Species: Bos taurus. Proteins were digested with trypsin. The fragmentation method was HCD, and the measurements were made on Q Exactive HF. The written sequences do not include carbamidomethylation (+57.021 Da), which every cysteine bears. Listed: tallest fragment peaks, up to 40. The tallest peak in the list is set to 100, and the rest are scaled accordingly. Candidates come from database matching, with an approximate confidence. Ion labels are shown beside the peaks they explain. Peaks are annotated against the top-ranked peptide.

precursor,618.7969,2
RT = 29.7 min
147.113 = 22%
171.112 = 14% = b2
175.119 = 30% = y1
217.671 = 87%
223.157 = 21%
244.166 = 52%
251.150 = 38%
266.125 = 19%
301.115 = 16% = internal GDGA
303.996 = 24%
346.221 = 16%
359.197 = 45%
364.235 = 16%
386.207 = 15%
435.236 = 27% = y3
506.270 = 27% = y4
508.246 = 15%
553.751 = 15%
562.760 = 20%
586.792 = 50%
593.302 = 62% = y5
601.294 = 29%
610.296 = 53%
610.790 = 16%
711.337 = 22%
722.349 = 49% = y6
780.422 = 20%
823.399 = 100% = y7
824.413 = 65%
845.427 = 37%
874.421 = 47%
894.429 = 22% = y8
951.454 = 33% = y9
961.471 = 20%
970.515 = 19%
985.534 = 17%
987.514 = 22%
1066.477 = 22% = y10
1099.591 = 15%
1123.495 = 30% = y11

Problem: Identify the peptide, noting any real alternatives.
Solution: LGDGATESAPYR
P(correct): 99%